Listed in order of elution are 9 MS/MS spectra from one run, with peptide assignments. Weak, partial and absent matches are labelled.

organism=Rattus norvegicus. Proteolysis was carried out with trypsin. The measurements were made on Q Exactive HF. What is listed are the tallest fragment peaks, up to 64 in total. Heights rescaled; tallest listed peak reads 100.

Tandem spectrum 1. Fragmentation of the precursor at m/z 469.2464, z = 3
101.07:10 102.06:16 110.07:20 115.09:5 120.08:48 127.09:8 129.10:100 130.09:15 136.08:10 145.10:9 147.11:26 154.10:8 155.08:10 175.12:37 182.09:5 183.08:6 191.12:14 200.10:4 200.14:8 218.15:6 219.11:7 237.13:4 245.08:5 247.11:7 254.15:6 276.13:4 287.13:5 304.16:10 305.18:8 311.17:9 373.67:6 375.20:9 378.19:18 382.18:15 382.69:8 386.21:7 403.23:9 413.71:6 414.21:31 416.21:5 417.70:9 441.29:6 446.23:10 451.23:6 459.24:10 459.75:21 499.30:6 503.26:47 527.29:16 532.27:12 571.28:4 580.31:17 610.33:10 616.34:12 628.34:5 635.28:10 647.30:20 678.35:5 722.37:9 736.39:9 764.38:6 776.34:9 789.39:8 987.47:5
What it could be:
- FAAKGEGQLGAAER with an M+1 precursor - 99%
Cleavages seen: 7 of 13
Species: Rattus norvegicus
Peak identities:
- 175.12: y1
- 304.16: y2
- 375.20: y3
- 446.23: y4
- 503.26: y5
- 616.34: y6
- 219.11: b2
- 789.39: b8
- 287.13: y2-NH3
- 191.12: a2
- 200.10: internal GAA
- 101.07: immonium Q
- 102.06: immonium E
- 120.08: immonium F

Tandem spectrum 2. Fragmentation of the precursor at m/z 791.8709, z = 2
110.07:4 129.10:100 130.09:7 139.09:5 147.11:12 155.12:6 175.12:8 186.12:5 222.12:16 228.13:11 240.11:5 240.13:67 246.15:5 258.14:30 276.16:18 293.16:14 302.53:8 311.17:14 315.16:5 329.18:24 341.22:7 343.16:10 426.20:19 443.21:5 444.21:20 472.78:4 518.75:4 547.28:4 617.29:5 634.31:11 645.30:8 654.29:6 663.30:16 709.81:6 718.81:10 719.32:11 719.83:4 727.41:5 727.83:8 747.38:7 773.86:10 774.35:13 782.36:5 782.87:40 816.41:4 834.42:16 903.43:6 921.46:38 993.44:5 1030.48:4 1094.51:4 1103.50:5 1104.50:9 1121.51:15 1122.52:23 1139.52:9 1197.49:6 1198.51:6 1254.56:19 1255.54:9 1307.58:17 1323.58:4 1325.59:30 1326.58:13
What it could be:
- EKADW[Dioxidation]SSLSRDEK - 90%
Cleavages seen: 10 of 12
Species: Rattus norvegicus
Peak identities:
- 147.11: y1
- 276.16: y2
- 547.28: y4
- 634.31: y5
- 747.38: y6
- 834.42: y7
- 921.46: y8
- 1139.52: y9
- 1254.56: y10
- 1325.59: y11
- 663.30: y11++
- 258.14: b2
- 329.18: b3
- 444.21: b4
- 1307.58: b11
- 654.29: b11++
- 718.81: b12++
- 129.10: y1-H2O
- 130.09: y1-NH3
- 617.29: y5-NH3
- 816.41: y7-H2O
- 903.43: y8-H2O
- 1121.51: y9-H2O
- 1122.52: y9-NH3
- 240.13: b2-H2O
- 311.17: b3-H2O
- 426.20: b4-H2O
- 645.30: b11-H2O++
- 709.81: b12-H2O++
- 782.87: parent-H2O++
- 315.16: internal KAD
- 719.32: b12++ 13C

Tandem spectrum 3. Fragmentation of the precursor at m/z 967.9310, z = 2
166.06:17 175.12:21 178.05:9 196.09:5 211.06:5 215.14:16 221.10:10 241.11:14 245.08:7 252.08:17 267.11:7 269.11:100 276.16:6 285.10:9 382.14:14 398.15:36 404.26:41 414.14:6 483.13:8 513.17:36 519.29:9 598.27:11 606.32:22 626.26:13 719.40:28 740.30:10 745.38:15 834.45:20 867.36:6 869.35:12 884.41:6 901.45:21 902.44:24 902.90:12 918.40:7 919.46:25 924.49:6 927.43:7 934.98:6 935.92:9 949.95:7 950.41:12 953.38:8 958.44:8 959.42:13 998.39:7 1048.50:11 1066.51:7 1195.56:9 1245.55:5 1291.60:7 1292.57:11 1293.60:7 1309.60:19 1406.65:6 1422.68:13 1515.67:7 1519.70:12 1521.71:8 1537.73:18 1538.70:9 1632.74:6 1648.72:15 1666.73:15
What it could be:
- MHEDINEEW[Dioxidation]ISDKTR - 90%
Cleavages seen: 13 of 14
Species: Rattus norvegicus
Peak identities:
- 175.12: y1
- 276.16: y2
- 404.26: y3
- 519.29: y4
- 606.32: y5
- 719.40: y6
- 1066.51: y8
- 1195.56: y9
- 1309.60: y10
- 1422.68: y11
- 1537.73: y12
- 1666.73: y13
- 269.11: b2
- 398.15: b3
- 513.17: b4
- 626.26: b5
- 740.30: b6
- 869.35: b7
- 998.39: b8
- 919.46: y7-H2O
- 1048.50: y8-H2O
- 1291.60: y10-H2O
- 1292.57: y10-NH3
- 1519.70: y12-H2O
- 1648.72: y13-H2O
- 241.11: a2
- 598.27: a5
- 959.42: parent-NH3++
- 245.08: internal ED
- 267.11: internal HE
- 382.14: internal HED

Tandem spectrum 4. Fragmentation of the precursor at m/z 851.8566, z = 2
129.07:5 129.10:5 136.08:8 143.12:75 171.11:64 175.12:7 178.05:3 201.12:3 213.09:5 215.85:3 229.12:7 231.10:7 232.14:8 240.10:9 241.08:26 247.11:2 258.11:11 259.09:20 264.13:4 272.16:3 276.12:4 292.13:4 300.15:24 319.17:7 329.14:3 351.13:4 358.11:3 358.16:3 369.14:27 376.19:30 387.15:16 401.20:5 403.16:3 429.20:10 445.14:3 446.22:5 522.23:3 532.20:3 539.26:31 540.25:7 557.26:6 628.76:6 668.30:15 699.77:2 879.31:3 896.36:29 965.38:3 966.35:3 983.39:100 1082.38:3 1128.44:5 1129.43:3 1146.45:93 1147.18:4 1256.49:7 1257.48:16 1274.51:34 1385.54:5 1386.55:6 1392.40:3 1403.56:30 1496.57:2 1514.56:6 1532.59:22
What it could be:
- AVEEQYSC[Nethylmaleimide]EYGSGR - 99%
Cleavages seen: 12 of 13
Species: Rattus norvegicus
Peak identities:
- 175.12: y1
- 232.14: y2
- 319.17: y3
- 376.19: y4
- 539.26: y5
- 668.30: y6
- 896.36: y7
- 983.39: y8
- 1146.45: y9
- 1274.51: y10
- 1403.56: y11
- 1532.59: y12
- 171.11: b2
- 300.15: b3
- 429.20: b4
- 557.26: b5
- 522.23: y5-NH3
- 965.38: y8-H2O
- 966.35: y8-NH3
- 1128.44: y9-H2O
- 1129.43: y9-NH3
- 1257.48: y10-NH3
- 628.76: y10-H2O++
- 1385.54: y11-H2O
- 143.12: a2
- 272.16: a3
- 401.20: a4
- 201.12: internal VE-CO
- 229.12: internal VE
- 231.10: internal EE-CO
- 240.10: internal EQ-H2O
- 241.08: internal EE-H2O
- 258.11: internal EQ
- 259.09: internal EE
- 264.13: internal QY-CO
- 292.13: internal QY
- 358.11: internal C[Nethylmaleimide]E
- 358.16: internal VEE
- 369.14: internal EEQ-H2O
- 387.15: internal EEQ
- 445.14: internal SC[Nethylmaleimide]E
- 136.08: immonium Y
- 1386.55: y11-H2O 13C

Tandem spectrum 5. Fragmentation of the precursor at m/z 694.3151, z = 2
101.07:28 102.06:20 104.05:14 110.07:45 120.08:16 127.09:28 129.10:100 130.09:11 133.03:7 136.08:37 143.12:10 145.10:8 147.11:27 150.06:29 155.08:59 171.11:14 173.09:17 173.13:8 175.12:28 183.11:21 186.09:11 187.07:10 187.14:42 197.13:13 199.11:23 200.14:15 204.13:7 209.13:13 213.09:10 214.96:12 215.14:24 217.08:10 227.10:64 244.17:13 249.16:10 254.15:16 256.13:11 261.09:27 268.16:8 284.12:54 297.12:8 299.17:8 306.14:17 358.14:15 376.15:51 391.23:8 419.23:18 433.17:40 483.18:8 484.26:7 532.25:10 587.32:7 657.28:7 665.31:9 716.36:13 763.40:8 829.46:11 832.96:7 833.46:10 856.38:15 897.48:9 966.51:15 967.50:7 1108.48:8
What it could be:
- VAQGQGEGEVGPEM - 99%
Cleavages seen: 7 of 13
Species: Rattus norvegicus
Peak identities:
- 150.06: y1
- 376.15: y3
- 433.17: y4
- 532.25: y5
- 171.11: b2
- 299.17: b3
- 484.26: b5
- 856.38: b9
- 261.09: y2-H2O
- 358.14: y3-H2O
- 143.12: a2
- 101.07: immonium Q
- 102.06: immonium E
- 104.05: immonium M

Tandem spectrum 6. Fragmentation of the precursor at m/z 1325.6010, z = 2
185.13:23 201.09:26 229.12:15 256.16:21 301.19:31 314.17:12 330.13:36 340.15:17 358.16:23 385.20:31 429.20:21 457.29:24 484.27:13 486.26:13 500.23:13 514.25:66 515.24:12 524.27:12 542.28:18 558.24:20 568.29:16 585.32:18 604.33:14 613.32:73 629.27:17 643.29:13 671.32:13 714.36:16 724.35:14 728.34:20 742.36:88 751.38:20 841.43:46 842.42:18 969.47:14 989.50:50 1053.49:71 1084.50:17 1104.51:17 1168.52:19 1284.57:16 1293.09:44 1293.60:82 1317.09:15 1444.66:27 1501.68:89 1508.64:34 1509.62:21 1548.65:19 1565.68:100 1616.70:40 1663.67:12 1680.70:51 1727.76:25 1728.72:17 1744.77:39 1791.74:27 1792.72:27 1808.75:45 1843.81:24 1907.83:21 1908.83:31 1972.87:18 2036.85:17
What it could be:
- ALAEEVEVQDGPNEDGNMFM[Oxidation]RPGK with an M+1 precursor - 85%
- ALAEEVEVQDGPNEDGNM[Oxidation]FMRPGK with an M+1 precursor - 15%
Cleavages seen: 16 of 23
Species: Rattus norvegicus
Peak identities, taking the likeliest candidate:
- 301.19: y3
- 457.29: y4
- 604.33: y5
- 751.38: y6
- 1053.49: y9
- 1168.52: y10
- 1508.64: y13
- 1565.68: y14
- 1680.70: y15
- 1808.75: y16
- 1907.83: y17
- 2036.85: y18
- 185.13: b2
- 256.16: b3
- 385.20: b4
- 514.25: b5
- 613.32: b6
- 742.36: b7
- 841.43: b8
- 969.47: b9
- 1084.50: b10
- 989.50: y9-CH4SO
- 1444.66: y13-CH4SO
- 1501.68: y14-CH4SO
- 1548.65: y14-NH3
- 1616.70: y15-CH4SO
- 1663.67: y15-NH3
- 1744.77: y16-CH4SO
- 1791.74: y16-NH3
- 1972.87: y18-CH4SO
- 724.35: b7-H2O
- 486.26: a5
- 585.32: a6
- 1293.09: parent-CH4SO++
- 201.09: internal AE
- 229.12: internal EV
- 314.17: internal LAE
- 330.13: internal AEE
- 340.15: internal EEV-H2O
- 358.16: internal EEV
- 429.20: internal AEEV
- 1293.60: parent-CH4SO++ 13C
- 1908.83: y17 13C

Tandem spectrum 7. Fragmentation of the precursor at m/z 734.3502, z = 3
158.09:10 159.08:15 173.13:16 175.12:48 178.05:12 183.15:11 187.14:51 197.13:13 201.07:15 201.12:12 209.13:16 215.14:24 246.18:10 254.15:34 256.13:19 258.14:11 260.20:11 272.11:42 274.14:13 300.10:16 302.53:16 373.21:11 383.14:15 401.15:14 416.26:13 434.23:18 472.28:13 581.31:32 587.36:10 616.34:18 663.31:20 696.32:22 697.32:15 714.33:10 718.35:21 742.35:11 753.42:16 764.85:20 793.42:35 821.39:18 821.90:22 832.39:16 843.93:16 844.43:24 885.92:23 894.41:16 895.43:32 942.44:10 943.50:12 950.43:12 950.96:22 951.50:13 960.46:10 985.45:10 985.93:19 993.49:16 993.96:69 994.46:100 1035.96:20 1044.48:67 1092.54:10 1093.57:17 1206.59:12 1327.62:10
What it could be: unknown

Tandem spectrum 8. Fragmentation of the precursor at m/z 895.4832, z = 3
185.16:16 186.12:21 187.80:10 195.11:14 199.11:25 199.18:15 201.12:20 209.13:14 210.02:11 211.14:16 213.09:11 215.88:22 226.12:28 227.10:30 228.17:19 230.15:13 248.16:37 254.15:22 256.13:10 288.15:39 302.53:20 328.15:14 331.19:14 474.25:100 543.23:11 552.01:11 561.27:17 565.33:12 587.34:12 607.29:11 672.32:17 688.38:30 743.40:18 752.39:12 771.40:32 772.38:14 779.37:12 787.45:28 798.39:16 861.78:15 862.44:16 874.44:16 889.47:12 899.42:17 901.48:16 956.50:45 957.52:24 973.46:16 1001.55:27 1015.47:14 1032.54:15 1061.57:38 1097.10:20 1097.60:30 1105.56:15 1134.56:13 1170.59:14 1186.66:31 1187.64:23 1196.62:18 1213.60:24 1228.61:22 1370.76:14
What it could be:
- VKDM[Oxidation]APLPESEVALGKDVVTLPETK with an M+2 precursor - 99%
Cleavages seen: 15 of 24
Species: Rattus norvegicus
Peak identities:
- 248.16: y2
- 474.25: y4
- 587.34: y5
- 688.38: y6
- 787.45: y7
- 1001.55: y9
- 565.33: y10++
- 1186.66: y11
- 1370.76: y13
- 956.50: y18++
- 1061.57: y20++
- 1097.10: y21++
- 861.78: y24+++
- 228.17: b2
- 561.27: b5
- 771.40: b7
- 607.29: b11++
- 230.15: y2-H2O
- 211.14: b2-NH3
- 1097.60: y21++ 13C

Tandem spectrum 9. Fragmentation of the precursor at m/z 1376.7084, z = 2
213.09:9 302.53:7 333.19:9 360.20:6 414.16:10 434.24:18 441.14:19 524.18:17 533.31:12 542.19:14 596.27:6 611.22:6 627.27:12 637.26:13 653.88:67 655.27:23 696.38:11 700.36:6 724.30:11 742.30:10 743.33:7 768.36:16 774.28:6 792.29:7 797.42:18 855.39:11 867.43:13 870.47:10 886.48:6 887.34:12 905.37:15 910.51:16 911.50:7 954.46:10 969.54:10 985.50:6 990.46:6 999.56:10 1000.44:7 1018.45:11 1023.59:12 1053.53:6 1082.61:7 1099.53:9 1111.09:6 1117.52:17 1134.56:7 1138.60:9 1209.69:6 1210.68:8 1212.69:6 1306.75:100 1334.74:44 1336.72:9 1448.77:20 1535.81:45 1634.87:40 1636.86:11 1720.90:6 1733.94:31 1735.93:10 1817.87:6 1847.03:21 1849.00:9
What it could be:
- YSPDC[Nethylmaleimide]TIIVVSNPVDILTYVTWK with an M+1 precursor - 99%
Cleavages seen: 15 of 22
Species: Rattus norvegicus
Peak identities:
- 333.19: y2
- 434.24: y3
- 533.31: y4
- 696.38: y5
- 797.42: y6
- 910.51: y7
- 1023.59: y8
- 1138.60: y9
- 1334.74: y11
- 1448.77: y12
- 1535.81: y13
- 1634.87: y14
- 1733.94: y15
- 1847.03: y16
- 792.29: b6
- 905.37: b7
- 1018.45: b8
- 1117.52: b9
- 774.28: b6-H2O
- 1000.44: b8-H2O
- 1099.53: b9-H2O
- 990.46: a8
- 213.09: internal PD
- 441.14: internal PDC[Nethylmaleimide]
- 542.19: internal PDC[Nethylmaleimide]T
- 768.36: internal PDC[Nethylmaleimide]TII